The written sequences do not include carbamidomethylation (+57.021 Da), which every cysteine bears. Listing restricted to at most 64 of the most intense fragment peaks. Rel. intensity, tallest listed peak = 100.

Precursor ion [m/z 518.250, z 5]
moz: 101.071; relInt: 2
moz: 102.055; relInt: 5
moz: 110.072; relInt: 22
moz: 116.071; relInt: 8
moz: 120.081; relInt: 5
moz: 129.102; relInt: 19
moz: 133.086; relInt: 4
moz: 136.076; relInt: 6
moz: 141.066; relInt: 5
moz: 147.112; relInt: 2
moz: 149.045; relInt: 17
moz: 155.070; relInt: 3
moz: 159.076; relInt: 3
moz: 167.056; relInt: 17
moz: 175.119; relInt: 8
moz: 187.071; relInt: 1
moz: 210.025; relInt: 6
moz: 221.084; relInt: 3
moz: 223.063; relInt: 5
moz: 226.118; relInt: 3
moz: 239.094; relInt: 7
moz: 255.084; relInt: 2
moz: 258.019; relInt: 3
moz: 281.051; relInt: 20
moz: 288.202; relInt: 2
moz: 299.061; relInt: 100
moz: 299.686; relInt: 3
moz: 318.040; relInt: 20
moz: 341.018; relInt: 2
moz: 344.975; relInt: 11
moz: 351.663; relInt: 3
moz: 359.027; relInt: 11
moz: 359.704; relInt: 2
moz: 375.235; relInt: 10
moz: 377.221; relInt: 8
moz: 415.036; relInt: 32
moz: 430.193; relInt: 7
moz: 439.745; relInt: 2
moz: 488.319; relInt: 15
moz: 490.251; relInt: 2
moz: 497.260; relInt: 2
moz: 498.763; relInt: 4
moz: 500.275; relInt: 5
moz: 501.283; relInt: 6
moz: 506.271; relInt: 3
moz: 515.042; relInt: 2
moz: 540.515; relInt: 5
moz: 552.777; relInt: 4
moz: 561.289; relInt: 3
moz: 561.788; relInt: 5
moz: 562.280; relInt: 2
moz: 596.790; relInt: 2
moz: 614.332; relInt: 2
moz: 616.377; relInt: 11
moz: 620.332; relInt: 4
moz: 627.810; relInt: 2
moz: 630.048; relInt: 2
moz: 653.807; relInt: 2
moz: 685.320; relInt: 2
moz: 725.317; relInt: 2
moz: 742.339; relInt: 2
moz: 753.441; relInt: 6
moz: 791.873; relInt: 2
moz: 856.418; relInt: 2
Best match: ADKDYHFKVDNDE[+14.0157]NEHQLSLR - 60%; or ADKDYHFKVDND[+14.0157]ENEHQLSLR - 20%; or ADKDYHFKVDNDENE[+14.0157]HQLSLR - 5%; or other - 15%
From protein: Nucleophosmin (NPM1, P06748) | Position in protein: 25-45 | Precursor neutral mass: 2586.214 Da
Fragment matches, taking the likeliest candidate:
| m/z | ion |
|---|---|
| 101.071 | imm(Q) |
| 102.055 | imm(E) |
| 110.072 | imm(H) |
| 120.081 | imm(F) |
| 136.076 | imm(Y) |
| 159.076 | a2 |
| 175.119 | y1 |
| 187.071 | b2 |
| 288.202 | y2 |
| 299.686 | y5-H2O++ |
| 375.235 | y3 |
| 377.221 | y6++ |
| 430.193 | b4 |
| 488.319 | y4 |
| 490.251 | y8-NH3++ |
| 498.763 | y8++ |
| 552.777 | b9++ |
| 561.289 | y9-H2O++ |
| 616.377 | y5 |
| 627.810 | y10++ |
| 742.339 | y12++ |
| 753.441 | y6 |
| 791.873 | y13++ |

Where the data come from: The biological material was derived from Homo sapiens. NP-40 lysates of 5-8F cells; anti-EphA2 co-immunoprecipitation with Protein G-Sepharose; SDS-PAGE with Coomassie staining; gel bands excised and in-gel trypsin digested; nanoLC-MS/MS on Q Exactive; Mascot search against Swiss-Prot human. Cleaved with trypsin. Instrument: Q Exactive; fragmentation: HCD.